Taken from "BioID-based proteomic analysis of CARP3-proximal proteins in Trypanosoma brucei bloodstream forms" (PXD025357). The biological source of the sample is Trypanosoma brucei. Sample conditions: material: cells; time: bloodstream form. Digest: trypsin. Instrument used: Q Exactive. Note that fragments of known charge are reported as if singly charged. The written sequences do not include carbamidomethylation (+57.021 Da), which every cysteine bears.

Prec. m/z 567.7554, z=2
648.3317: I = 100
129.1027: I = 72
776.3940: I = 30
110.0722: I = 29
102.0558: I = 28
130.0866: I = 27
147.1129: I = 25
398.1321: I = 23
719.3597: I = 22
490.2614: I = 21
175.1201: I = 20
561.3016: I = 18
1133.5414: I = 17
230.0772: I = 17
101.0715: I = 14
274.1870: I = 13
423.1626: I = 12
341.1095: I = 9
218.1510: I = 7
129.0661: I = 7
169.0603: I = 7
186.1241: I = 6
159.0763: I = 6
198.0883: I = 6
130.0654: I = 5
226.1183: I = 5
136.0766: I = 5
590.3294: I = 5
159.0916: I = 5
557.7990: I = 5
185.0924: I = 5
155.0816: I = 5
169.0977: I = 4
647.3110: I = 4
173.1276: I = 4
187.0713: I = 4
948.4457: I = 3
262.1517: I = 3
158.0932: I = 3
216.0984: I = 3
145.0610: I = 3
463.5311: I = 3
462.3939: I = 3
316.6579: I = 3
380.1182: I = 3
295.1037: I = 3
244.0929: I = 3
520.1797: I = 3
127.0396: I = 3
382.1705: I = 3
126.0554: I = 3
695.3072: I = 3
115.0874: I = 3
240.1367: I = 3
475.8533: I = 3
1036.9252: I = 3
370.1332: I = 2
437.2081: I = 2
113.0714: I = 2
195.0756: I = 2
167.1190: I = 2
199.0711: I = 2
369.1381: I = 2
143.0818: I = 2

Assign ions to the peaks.
101.0715 is internal GA-CO; 102.0558 is a1; 129.0661 is internal GA; 158.0932 is y1-NH3; 159.0763 is a2; 169.0603 is b2-H2O; 175.1201 is y1; 187.0713 is b2; 216.0984 is a3; 230.0772 is internal GGD; 244.0929 is b3; 274.1870 is y2; 341.1095 is b4-H2O; 398.1321 is b5-H2O; 437.2081 is y9-H2O 2+; 490.2614 is y4; 561.3016 is y5; 648.3317 is y6; 719.3597 is y7; 776.3940 is y8; 948.4457 is y10

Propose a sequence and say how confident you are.
EGGDGASASEVR (secure, 99%)

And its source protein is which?
non-specific serine/threonine protein kinase (Tb05.26K5.430, Q57ZV8), residues 940 to 951.

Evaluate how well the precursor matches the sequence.
m/z (calc) = 567.7547; error = +1.2 ppm.

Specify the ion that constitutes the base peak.
Assignment for m/z 648.3317: y6, i.e. the last 6 residues (SASEVR), charge 1+.

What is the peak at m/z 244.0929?
m/z: 244.0929 | Ion: b3 | Description: the first 3 residues (EGG), charge 1+